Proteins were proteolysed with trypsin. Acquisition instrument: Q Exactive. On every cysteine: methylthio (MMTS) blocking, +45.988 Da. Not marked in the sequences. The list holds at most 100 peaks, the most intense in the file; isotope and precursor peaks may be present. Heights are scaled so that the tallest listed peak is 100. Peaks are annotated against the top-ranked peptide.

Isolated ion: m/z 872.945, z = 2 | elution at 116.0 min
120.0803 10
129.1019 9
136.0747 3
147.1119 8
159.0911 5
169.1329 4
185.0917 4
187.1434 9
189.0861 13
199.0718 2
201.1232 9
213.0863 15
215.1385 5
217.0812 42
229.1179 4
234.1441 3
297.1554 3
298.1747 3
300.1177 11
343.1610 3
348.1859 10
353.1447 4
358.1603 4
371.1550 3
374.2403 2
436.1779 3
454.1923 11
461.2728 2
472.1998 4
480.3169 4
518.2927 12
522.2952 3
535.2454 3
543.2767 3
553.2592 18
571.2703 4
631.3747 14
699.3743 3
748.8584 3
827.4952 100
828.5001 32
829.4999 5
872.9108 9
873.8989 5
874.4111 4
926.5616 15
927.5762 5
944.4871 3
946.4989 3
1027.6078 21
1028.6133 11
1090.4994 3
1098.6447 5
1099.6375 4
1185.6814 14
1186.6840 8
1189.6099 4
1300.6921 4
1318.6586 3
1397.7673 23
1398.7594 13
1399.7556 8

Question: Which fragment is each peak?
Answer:
- y1-H2O, 129.10
- y1, 147.11
- internal-PD-CO, 185.09
- a2, 189.09
- b2-H2O, 199.07
- internal-TV, 201.12
- internal-PD, 213.09
- b2, 217.08
- internal-TVP, 298.17
- internal-PDS, 300.12
- y3, 348.19
- internal-PDSA, 371.16
- y4, 461.27
- internal-PDSAT, 472.20
- internal-PVLGL, 480.32
- y5, 518.29
- internal-PDSATV, 571.27
- y6, 631.37
- y14++, 699.37
- y8, 827.50
- y8 M+1, 828.50
- y8 M+2, 829.50
- y9, 926.56
- y10, 1027.61
- y10 M+1, 1028.61
- y11, 1098.64
- y12, 1185.68
- y12 M+1, 1186.68
- y13, 1300.69
- y14, 1397.77
- y14 M+1, 1398.76
- y14 M+2, 1399.76

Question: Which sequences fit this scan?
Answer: SEMPDSATVPVLGLSNK - 99%

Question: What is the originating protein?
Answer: Elongator complex protein 2 (ELP2, P42935), residues 487 to 503.

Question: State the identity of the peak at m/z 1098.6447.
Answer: At m/z 1098.6447 the ion is y11, which denotes the last 11 residues (ATVPVLGLSNK), charge 1+.

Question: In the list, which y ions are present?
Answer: y1, y3, y4, y5, y6, y8, y9, y10, y11, y12, y13 and y14.

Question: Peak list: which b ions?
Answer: b2.